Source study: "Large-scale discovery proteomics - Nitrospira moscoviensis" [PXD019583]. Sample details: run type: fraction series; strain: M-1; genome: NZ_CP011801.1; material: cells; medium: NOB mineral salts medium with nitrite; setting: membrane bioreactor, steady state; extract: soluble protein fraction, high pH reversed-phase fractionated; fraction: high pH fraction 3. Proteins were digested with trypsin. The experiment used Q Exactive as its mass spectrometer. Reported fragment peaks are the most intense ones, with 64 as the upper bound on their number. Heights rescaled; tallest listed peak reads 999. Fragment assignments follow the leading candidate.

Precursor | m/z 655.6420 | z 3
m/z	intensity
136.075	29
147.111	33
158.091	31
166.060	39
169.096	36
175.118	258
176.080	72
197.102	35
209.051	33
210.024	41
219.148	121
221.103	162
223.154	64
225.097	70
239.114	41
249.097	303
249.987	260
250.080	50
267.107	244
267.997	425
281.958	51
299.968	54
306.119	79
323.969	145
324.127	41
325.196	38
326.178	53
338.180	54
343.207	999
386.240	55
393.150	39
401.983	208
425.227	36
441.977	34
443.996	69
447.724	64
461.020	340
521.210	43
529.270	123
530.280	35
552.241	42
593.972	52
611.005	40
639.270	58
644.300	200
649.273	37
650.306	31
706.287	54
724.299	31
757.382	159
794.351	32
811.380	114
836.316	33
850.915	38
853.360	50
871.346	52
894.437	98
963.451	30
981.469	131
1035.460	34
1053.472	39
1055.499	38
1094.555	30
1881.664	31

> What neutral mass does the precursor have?
Neutral mass: 1963.904 Da; formula: (m/z − 1.00728) × 3.

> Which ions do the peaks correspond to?
175.12 [y1 +R]; 343.21 [y3 +PA]; 529.27 [y5 +AD]; 644.30 [y6 +D]; 757.38 [y7 +I]; 894.44 [y8 +H]; 447.72 [y8^2]; 981.47 [y9 +S]; 1094.56 [y10 +I]; 267.11 [b2 +EH]; 324.13 [b3 +G]; 724.30 [b7]; 158.09 [y1-NH3]; 325.20 [y3-H2O]; 326.18 [y3-NH3]; 963.45 [y9-H2O]; 249.10 [b2-H2O]; 306.12 [b3-H2O]; 393.15 [b4-H2O]; 521.21 [b5-H2O]; 649.27 [b6-H2O]; 706.29 [b7-H2O]; 853.36 [b8-H2O]; 1053.47 [b10-H2O]; 239.11 [a2]; 169.10 [int PA]; 197.10 [int SH-CO]; 225.10 [int SH]; 338.18 [int ISH]

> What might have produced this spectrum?
1. EHGSQQGFISHIDADPAR	firm